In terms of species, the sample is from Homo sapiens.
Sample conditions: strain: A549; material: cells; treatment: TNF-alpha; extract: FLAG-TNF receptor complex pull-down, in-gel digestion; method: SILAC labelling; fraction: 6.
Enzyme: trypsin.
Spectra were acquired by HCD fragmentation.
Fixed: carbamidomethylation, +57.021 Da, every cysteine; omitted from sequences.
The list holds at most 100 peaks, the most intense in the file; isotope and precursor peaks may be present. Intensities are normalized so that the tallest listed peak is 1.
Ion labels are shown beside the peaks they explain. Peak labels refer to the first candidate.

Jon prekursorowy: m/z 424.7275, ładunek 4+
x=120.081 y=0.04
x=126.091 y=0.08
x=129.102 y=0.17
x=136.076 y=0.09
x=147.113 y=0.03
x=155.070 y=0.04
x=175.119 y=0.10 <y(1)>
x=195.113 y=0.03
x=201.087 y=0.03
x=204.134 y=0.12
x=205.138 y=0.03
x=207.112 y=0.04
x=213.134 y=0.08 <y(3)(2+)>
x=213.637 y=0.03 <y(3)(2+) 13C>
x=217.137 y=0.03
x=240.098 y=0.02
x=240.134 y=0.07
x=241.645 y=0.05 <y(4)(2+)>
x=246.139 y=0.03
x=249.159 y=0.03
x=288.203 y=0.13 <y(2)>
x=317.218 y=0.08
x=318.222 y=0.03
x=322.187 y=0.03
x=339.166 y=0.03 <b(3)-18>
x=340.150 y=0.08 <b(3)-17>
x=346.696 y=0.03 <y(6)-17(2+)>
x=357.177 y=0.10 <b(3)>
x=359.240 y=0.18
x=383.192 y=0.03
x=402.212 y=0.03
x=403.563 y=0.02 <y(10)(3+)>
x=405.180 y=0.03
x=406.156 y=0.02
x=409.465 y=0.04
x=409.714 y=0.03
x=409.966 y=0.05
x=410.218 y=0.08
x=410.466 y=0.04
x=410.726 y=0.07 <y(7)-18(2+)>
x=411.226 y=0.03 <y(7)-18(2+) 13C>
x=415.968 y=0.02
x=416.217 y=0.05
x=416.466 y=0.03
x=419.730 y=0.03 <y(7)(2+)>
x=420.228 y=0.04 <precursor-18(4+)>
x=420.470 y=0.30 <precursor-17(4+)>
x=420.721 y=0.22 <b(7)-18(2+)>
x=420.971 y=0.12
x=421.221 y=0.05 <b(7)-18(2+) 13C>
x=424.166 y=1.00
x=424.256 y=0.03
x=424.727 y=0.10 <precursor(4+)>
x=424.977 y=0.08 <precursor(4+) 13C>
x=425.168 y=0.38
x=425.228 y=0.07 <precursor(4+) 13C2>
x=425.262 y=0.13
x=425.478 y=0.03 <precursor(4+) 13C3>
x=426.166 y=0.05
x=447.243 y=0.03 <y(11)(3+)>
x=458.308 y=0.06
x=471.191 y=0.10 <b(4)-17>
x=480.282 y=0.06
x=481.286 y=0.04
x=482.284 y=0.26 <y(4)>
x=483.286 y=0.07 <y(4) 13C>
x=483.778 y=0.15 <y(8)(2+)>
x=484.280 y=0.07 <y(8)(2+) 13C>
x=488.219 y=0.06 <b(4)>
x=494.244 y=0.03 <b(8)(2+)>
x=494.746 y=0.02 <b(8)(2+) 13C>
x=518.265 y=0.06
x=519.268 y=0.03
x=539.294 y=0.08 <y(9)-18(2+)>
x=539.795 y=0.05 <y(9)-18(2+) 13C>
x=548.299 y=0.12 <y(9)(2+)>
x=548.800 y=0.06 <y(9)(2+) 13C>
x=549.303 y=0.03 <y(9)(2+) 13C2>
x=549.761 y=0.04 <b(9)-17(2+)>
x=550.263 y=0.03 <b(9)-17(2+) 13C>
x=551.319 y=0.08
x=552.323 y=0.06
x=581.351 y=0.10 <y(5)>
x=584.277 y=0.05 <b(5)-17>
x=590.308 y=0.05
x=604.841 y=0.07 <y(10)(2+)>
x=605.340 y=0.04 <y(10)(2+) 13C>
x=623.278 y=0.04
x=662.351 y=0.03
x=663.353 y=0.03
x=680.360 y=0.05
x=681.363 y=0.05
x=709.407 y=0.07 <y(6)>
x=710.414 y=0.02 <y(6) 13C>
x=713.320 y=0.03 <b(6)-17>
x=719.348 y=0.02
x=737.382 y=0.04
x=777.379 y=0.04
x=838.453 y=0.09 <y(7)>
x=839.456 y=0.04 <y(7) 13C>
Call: (ac)-KADMLEKEQVGHIR, very strong
Modified residues: acetylation on the N-terminus; Calculated mass: 1694.8774 Da; Precursor mass error: +2.1 ppm; Intensity explained: 45%; Bonds covered: 11 of 13; Protein: Serine/threonine-protein kinase 38 (STK38, Q15208); Precursor neutral mass: 1694.881 Da; Order not shown by the fragments: K1-D3